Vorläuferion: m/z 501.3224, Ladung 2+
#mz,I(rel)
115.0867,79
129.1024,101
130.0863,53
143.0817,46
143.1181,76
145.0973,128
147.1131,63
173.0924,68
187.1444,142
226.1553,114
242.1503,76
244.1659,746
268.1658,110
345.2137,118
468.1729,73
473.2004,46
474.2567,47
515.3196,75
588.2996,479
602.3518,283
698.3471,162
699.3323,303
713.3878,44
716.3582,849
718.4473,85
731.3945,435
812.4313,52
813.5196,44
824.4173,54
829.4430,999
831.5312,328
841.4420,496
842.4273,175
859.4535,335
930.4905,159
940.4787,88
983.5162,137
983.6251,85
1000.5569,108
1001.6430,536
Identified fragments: 147.1131 y1+ +K, 718.4473 y6+, 831.5312 y7+ +L, 129.1024 y1-H2O+, 130.0863 y1-NH3+, 813.5196 y7-H2O+, 143.1181 a2+
Peptide candidates:
1) AVLDKVKTK, probability 35%
2) GLLDKKSLK, probability 30%
3) GLLVKDTKK, probability 20%
4) GLLYVIVPK, probability 5%
Measured neutral mass: 1000.630 Da
Looks chimeric with: AAQESGTIPK [z=2] - 143.0817 b2+, 244.1659 y2+, 515.3196 y5+, 602.3518 y6+, 731.3945 y7+, 859.4535 y8+, 930.4905 y9+

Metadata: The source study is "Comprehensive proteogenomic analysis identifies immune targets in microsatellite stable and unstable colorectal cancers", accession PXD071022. The biological source of the sample is Homo sapiens. Sample details: material: primary tumor tissue (colon); clinical group: colorectal adenocarcinoma; extract: HLA class I peptides (W6/32 immunoprecipitation). Enzyme field: none; sample not digested. Measurements were performed with Orbitrap Ascend as the instrument.